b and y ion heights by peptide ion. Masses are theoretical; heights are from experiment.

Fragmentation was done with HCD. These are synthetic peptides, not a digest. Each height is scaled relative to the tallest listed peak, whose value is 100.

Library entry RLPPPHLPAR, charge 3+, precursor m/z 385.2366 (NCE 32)
172.108 : 2.0 [y3++] | 175.119 : 39.0 [y1] | 184.126 : 93.0 [b3++] | 232.653 : 84.0 [b4++] | 246.156 : 3.0 [y2] | 270.192 : 100.0 [b2]
281.179 : 14.0 [b5++] | 297.180 : 2.0 [y5++] | 343.209 : 86.0 [y3] | 345.706 : 2.0 [y6++] | 349.708 : 20.0 [b6++] | 367.245 : 44.0 [b3]
394.232 : 4.0 [y7++] | 406.250 : 1.0 [b7++] | 442.759 : 1.0 [y8++] | 456.293 : 48.0 [y4] | 464.298 : 9.0 [b4] | 561.351 : 7.0 [b5]
593.352 : 29.0 [y5] | 690.405 : 17.0 [y6] | 698.410 : 7.0 [b6] | 787.457 : 1.0 [y7]

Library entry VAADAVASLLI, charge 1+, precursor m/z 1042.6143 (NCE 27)
171.113 : 6.5 [b2] | 242.150 : 7.6 [b3] | 245.186 : 5.4 [y2] | 357.177 : 37.0 [b4] | 428.214 : 100.0 [b5] | 516.339 : 5.4 [y5]
527.282 : 78.3 [b6] | 598.320 : 51.1 [b7] | 685.352 : 31.5 [b8] | 798.436 : 56.5 [b9] | 911.520 : 32.6 [b10]

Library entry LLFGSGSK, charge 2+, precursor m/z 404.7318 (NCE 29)
147.113 : 4.0 [y1] | 227.175 : 16.0 [b2] | 234.145 : 5.0 [y2] | 291.166 : 8.0 [y3] | 291.648 : 1.0 [y6++] | 378.198 : 10.0 [y4]
435.220 : 26.0 [y5] | 582.288 : 100.0 [y6] | 695.372 : 21.0 [y7]

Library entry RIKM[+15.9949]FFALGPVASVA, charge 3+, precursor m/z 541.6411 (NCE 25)
189.123 : 21.6 [y2] | 270.192 : 3.9 [b2] | 276.155 : 3.9 [y3] | 512.294 : 5.9 [b8++] | 540.805 : 72.6 [b9++] | 589.331 : 7.8 [b10++]
638.865 : 82.4 [b11++] | 674.384 : 58.8 [b12++] | 717.900 : 100.0 [b13++] | 767.434 : 5.9 [b14++] | 910.497 : 2.0 [b7] | 1023.581 : 3.9 [b8]
1080.602 : 3.9 [b9]

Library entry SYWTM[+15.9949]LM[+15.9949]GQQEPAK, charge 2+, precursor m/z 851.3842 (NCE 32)
147.113 : 22.0 [y1] | 218.150 : 12.0 [y2] | 251.103 : 20.0 [b2] | 315.203 : 100.0 [y3] | 437.182 : 16.0 [b3] | 444.245 : 16.0 [y4]
538.230 : 14.0 [b4] | 572.304 : 18.0 [y5] | 633.297 : 5.0 [y11++] | 685.265 : 3.0 [b5] | 700.362 : 5.0 [y6] | 726.336 : 9.0 [y12++]
757.384 : 69.0 [y7] | 798.349 : 12.0 [b6] | 904.419 : 42.0 [y8] | 1017.503 : 50.0 [y9] | 1164.539 : 21.0 [y10] | 1265.586 : 26.0 [y11]

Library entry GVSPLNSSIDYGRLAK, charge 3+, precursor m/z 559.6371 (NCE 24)
157.097 : 17.0 [b2] | 244.129 : 11.0 [b3] | 354.214 : 3.0 [y6++] | 555.301 : 3.0 [y10++] | 612.323 : 9.0 [y11++] | 668.865 : 10.0 [y12++]
707.420 : 3.0 [y6] | 717.391 : 67.0 [y13++] | 760.907 : 100.0 [y14++] | 822.447 : 1.0 [y7]

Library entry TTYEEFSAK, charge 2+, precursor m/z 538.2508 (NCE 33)
147.113 : 18.4 [y1] | 203.103 : 49.0 [b2] | 218.150 : 17.3 [y2] | 305.182 : 47.9 [y3] | 437.203 : 6.1 [y7++] | 452.250 : 41.8 [y4]
487.727 : 1.0 [y8++] | 581.293 : 47.9 [y5] | 710.336 : 70.4 [y6] | 873.399 : 100.0 [y7] | 974.447 : 12.2 [y8]